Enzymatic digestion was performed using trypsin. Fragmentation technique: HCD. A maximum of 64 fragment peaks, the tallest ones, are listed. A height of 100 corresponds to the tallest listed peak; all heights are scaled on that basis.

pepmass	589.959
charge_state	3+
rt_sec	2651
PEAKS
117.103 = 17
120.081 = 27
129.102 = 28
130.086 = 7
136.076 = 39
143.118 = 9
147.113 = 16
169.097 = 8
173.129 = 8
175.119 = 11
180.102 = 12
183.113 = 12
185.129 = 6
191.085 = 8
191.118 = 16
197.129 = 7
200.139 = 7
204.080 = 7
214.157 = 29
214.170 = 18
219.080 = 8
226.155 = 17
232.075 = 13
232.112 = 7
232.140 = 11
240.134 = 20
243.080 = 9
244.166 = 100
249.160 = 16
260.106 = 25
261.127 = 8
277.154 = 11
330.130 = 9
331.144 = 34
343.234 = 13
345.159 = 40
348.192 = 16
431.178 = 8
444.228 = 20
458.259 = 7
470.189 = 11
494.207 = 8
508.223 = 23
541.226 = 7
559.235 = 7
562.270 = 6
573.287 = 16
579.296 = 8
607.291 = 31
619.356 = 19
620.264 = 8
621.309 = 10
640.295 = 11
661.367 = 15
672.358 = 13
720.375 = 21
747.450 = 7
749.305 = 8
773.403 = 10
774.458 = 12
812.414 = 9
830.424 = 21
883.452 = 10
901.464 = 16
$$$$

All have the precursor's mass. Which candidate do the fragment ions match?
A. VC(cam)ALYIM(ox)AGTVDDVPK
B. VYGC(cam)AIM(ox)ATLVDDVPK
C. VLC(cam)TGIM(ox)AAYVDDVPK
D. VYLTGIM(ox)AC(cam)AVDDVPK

A. Per candidate, the matched b and y ions number 14 for A, 6 for B, 6 for C and 6 for D.

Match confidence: 99%
Explained peaks: 147.11 y1 | 244.17 y2 | 343.23 y3 | 458.26 y4 | 573.29 y5 | 672.36 y6 | 773.40 y7 | 830.42 y8 | 901.46 y9 | 260.11 b2 | 331.14 b3 | 444.23 b4 | 607.29 b5 | 720.38 b6 | 129.10 y1-H2O | 130.09 y1-NH3 | 226.16 y2-H2O | 812.41 y8-H2O | 883.45 y9-H2O | 232.11 a2 | 579.30 a5 | 185.13 int AL | 191.09 int M(ox)A-CO | 197.13 int VP | 204.08 int C(cam)A-CO | 219.08 int M(ox)A | 232.08 int C(cam)A | 249.16 int LY-CO | 261.13 int IM(ox) | 277.15 int LY | 330.13 int VDD | 345.16 int C(cam)AL | 348.19 int ALY | 431.18 int TVDD | 508.22 int C(cam)ALY | 136.08 imm Y